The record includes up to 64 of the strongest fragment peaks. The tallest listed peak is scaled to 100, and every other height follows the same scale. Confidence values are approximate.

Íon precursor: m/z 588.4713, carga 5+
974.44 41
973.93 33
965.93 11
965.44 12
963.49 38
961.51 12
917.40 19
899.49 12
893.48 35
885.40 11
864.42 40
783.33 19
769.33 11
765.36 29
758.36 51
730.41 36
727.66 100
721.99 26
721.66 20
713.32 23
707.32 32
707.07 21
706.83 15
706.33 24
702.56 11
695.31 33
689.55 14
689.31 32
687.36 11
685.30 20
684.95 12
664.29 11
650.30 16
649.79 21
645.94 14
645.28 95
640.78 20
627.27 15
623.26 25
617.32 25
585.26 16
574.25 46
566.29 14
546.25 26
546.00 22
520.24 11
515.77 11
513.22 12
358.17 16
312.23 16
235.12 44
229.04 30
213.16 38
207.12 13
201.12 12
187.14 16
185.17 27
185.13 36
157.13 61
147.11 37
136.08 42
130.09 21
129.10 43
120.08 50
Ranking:
1. LATDKNDPHLC[Carbamidomethyl]DFIETHYLNEQVK plus a calcium ion in place of two protons (+37.947 Da), site not determined: 90%
Protein: Ferritin heavy chain (FTH1, P02794)
Protein positions: 121-144
Measured neutral mass: 2937.320 Da
Fragment matches:
- y(1) +K, 147.11
- y(5), 617.32
- y(6) +L, 730.41
- y(7) +Y, 893.48
- y(8) 2+ +H, 515.77
- y(9) 2+ +T, 566.29
- y(10) 2+ +E[Cation:Ca], 649.79
- y(11) 2+ +I, 706.33
- y(12) 3+ +F, 520.24
- y(14) 2+ +C[Carbamidomethyl]D, 917.40
- y(15) 2+ +L, 973.93
- y(16) 3+ +H, 695.31
- y(17) 3+ +P, 727.66
- b(2) +LA, 185.13
- b(7), 758.36
- y(1)-H2O, 129.10
- y(1)-NH3, 130.09
- y(10)-H2O 2+, 640.78
- a(2), 157.13
- DKN internal, 358.17
- PHLC[Carbamidomethyl]D internal, 623.26
- Imm-F, 120.08
- Imm-Y, 136.08

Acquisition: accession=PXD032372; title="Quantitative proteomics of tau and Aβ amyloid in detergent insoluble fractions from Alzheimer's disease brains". The sample analysed here came from Homo sapiens. Sample conditions: material: frontal cortex; clinical group: Alzheimer's disease. The digestion used trypsin. Run on Orbitrap Eclipse, fragmented with HCD.